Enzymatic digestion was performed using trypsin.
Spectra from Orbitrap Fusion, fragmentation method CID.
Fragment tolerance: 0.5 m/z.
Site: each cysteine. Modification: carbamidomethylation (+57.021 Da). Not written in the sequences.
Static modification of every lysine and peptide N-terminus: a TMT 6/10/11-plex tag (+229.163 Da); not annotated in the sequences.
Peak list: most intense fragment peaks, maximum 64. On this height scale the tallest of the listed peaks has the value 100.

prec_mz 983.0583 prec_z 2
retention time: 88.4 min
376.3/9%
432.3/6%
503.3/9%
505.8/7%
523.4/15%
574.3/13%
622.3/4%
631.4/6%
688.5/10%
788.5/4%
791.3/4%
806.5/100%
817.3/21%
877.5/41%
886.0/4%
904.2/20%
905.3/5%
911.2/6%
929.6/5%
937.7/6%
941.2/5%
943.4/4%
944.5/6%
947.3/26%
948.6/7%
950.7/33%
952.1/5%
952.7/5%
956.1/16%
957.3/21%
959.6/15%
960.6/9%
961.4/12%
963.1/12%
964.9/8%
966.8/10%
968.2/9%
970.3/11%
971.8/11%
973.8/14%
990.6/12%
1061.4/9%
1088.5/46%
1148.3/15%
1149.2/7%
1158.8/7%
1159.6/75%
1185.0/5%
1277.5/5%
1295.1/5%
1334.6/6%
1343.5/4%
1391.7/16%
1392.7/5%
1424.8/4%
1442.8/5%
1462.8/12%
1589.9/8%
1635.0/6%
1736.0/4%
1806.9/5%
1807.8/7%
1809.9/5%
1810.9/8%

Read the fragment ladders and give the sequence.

The precursor ion at m/z 983.0583 carries charge 2+, so its neutral mass is 1964.102 Da.

y ladder from the C-terminus, baseline water + proton = 19.018:
y1 376.3: +357.3 = K(+229.16)
y2 523.4: +147.1 = F
y3 622.3: +98.9 = V
y5 806.5: +184.2 = a mass that would fit A + L/I, or P + S
y6 877.5: +71.0 = A
y7 990.6: +113.1 = L/I
y8 1061.4: +70.8 = A
y ion 1334.6: +273.2 = a mass that would fit C(+57.02) + L/I, or S + W
y ion 1391.7: +57.1 = G
y ion 1462.8: +71.1 = A
y ion 1635.0: +172.2 = a mass that would fit A + T, or D + G
End of the y ladder to MH+: 330.1 = T with the terminal +229.16

From a start of one proton (1.007), the b ions read from the N-terminal end:
b2 432.3: +431.3 = a mass that would fit A + M, or D + S, or T + T, after taking off the terminal +229.16
b3 503.3: +71.0 = A
b4 574.3: +71.0 = A
b5 631.4: +57.1 = G
b6 688.5: +57.1 = G
b7 817.3: +128.8 = E
b8 904.2: +86.9 = S
b10 1088.5: +184.3 = a mass that would fit A + L/I, or P + S
b11 1159.6: +71.1 = A
b13 1343.5: +183.9 = a mass that would fit A + L/I, or P + S
b14 1442.8: +99.3 = V
b15 1589.9: +147.1 = F
The whole peptide (MH+ - H2O) lies 357.2 above the last b ion, matching K(+229.16)

Between the cleavages of b 432.3 and y 1635.0, by the precursor mass: 101.2 = T

Together the steps give TTAAGGESALA[183.9 Da]VFK, with each open stretch written as its mass. L = Leu or Ile.

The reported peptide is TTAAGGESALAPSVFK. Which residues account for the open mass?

Gap 183.9 -> PS (184.085)
The peptide's calculated mass is 1964.098 Da.

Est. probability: 0.99
Fragment annotation: 376.3 is y1+; 523.4 is y2+; 622.3 is y3+; 806.5 is y5+; 877.5 is y6+; 990.6 is y7+; 1061.4 is y8+; 1334.6 is y11+; 1391.7 is y12+; 1462.8 is y13+; 1635.0 is y15+; 432.3 is b2+; 503.3 is b3+; 574.3 is b4+; 631.4 is b5+; 688.5 is b6+; 817.3 is b7+; 904.2 is b8+; 1088.5 is b10+; 1159.6 is b11+; 1343.5 is b13+; 1442.8 is b14+; 1589.9 is b15+; 788.5 is y5-H2O+; 957.3 is b9-H2O+; 1424.8 is b14-H2O+; 905.3 is b8+ 13C; 1392.7 is y12+ 13C